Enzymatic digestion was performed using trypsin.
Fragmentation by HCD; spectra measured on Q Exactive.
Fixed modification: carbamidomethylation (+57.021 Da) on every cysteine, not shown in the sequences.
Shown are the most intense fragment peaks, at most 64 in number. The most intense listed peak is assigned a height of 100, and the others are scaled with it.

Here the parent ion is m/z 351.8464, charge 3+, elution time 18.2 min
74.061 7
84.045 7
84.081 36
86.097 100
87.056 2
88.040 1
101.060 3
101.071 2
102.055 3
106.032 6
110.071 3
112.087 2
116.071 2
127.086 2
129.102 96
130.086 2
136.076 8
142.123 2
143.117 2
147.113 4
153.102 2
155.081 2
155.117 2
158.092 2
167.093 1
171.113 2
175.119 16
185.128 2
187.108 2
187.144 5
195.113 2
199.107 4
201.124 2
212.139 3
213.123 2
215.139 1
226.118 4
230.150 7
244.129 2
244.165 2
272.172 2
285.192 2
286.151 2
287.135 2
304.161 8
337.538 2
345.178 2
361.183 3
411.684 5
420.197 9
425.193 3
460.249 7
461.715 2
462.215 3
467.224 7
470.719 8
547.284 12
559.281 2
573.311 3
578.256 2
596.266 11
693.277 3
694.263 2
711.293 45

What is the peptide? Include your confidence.
LTKDEYER (prob. 0.99)

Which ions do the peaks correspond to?
  175.119 y1+
  304.161 y2+
  467.224 y3+
  596.266 y4+
  711.293 y5+
  420.197 y6++
  470.719 y7++
  215.139 b2+
  158.092 y1-NH3+
  286.151 y2-H2O+
  287.135 y2-NH3+
  578.256 y4-H2O+
  693.277 y5-H2O+
  694.263 y5-NH3+
  411.684 y6-NH3++
  461.715 y7-H2O++
  187.144 a2+
  212.139 internal TK-H2O
  230.150 internal TK
  244.129 internal KD
  345.178 internal TKD
  74.061 immonium T
  84.045 immonium E-H2O
  84.081 immonium K-NH3
  86.097 immonium L/I
  88.040 immonium D
  102.055 immonium E
  112.087 immonium R-NH3
  136.076 immonium Y

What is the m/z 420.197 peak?
Peak at m/z 420.197, assigned y6++: the last 6 residues (KDEYER), charge 2+.

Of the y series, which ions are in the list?
y1, y2, y3, y4, y5, y6 and y7.